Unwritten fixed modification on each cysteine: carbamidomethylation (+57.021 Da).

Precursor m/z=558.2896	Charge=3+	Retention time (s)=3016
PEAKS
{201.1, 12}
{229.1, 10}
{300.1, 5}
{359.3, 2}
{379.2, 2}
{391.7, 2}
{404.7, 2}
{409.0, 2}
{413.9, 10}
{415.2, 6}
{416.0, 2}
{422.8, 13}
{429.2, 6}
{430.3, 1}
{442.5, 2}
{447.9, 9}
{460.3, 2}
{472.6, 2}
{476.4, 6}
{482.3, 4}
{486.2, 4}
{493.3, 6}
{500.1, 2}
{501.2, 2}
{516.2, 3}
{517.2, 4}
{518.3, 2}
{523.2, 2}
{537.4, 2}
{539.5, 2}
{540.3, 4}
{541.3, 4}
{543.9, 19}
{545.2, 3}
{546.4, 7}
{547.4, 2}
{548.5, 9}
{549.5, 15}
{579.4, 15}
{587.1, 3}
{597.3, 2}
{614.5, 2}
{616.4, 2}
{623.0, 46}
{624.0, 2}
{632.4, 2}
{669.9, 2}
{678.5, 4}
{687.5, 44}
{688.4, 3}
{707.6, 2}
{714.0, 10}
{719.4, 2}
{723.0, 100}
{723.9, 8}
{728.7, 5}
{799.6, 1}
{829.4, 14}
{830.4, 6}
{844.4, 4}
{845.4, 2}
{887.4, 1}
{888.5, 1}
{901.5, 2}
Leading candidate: DLAESATRPGITQDAK (almost certain)
Modifications: none
Theoretical neutral mass: 1671.8428 Da
Intensity explained: 71%
Bonds covered: 7 of 15
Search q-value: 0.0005
Protein: Epidermal growth factor receptor kinase substrate 8-like protein 1 (CGI_10021428, K1QRU9)
Taxon: Magallana gigas
Observed mass: 1671.847 Da
Interpreted peaks: a2 or y2-NH3 201.1, b2 229.1, b3 300.1, b8-H2O^2 413.9, y8^2 415.2, b8^2 422.8, b4 429.2, b4 isotope 430.3, y9^2 493.3, b5 516.2, y10^2 543.9, y5-NH3 545.2, y11^2 579.4, b6 587.1, y12^2 623.0, y13^2 687.5, y14-H2O^2 714.0, y14^2 723.0, y8 829.4, y8 isotope 830.4, b8 844.4, b8 isotope 845.4

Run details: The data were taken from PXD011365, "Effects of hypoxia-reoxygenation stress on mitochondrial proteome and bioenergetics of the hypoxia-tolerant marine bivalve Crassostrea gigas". The sample was prepared from Magallana gigas. Sample details: material: gill mitochondria; extract: phosphoprotein-enriched mitochondrial proteins. Protease: trypsin. Fragmentation: CID. The fragment scans are low resolution (about ±0.5 m/z).